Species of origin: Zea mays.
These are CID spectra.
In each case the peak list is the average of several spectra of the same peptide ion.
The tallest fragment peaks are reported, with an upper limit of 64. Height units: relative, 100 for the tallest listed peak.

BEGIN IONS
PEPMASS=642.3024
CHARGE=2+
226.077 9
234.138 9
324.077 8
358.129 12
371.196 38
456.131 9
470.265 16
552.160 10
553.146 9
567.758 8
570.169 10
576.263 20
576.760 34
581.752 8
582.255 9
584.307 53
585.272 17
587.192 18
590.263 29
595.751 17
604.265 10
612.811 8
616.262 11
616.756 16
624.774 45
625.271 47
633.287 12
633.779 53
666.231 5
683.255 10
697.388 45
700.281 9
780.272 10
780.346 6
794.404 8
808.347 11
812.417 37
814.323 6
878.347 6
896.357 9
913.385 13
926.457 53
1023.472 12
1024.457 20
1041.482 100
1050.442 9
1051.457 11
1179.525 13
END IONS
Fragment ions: 1041.482: y9, 633.779: parent-NH3++, 584.307: y5, 926.457: y8, 697.388: y6, 371.196: y3, 812.417: y7, 576.760: y10-NH3++, 576.263: y10-H2O++, 1024.457: y9-NH3, 587.192: b5, 585.272: y10++, 470.265: y4, 913.385: b8, 1023.472: y9-H2O, 633.287: parent-H2O++, 358.129: b3, 1051.457: b9 iso1, 570.169: b5-NH3, 683.255: b6-NH3, 234.138: y2, 1050.442: b9, 700.281: b6, 896.357: b8-NH3, 226.077: b2-NH3, 794.404: y7-H2O, 814.323: b7
Call: NQDNDLNVHSK, 0.99
PTMs: none | Formula: C51H82N18O21 | Bonds covered: 9 of 10 | Order not shown by the fragments: S10-K11